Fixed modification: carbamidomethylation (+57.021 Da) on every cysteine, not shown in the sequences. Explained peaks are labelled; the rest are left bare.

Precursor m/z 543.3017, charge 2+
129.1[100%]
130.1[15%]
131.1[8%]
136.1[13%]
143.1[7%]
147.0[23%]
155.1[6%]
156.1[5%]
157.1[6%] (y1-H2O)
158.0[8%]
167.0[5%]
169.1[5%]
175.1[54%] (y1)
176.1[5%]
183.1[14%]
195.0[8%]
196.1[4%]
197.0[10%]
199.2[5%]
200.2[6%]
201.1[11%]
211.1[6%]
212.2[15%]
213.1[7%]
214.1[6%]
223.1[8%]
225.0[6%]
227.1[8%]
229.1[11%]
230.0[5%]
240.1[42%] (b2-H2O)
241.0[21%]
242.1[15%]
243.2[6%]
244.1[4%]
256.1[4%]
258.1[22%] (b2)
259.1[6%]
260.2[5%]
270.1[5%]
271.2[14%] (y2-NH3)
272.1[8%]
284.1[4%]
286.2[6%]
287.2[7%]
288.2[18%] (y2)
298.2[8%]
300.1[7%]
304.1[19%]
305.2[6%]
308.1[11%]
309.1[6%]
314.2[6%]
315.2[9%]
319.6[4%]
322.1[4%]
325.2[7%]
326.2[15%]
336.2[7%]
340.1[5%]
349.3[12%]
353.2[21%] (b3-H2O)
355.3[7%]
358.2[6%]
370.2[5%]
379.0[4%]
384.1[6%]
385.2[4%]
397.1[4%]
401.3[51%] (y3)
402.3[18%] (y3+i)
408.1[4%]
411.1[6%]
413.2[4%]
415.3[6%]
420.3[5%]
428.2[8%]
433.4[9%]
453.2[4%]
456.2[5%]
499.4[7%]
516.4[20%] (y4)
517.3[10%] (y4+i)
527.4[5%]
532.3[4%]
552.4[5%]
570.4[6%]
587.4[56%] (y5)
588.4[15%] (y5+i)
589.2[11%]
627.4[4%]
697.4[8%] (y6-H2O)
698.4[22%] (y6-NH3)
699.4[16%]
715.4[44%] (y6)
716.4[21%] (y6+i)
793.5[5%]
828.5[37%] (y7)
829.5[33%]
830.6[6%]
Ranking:
1. EQLQADLLR | 0.99
Modified residues: none
Molecular formula: C46H80N14O16
Matched intensity: 39%
Bonds covered: 7 of 8
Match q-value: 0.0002
From protein: Janus kinase and microtubule-interacting protein 1 (Jakmip1, Q3SWS9)
Precursor neutral mass: 1084.589 Da
Residues whose order the peaks leave open: E1-Q2

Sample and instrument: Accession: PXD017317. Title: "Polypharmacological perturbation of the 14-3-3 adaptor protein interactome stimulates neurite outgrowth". Sample origin: Rattus norvegicus. Recorded for this sample: material: cortical neuron lysate; time: 7 days in vitro; extract: GST-14-3-3 epsilon pull-down. Enzyme: trypsin. Acquisition was done on Orbitrap Fusion. MS2 resolution: low (0.5 m/z tolerance).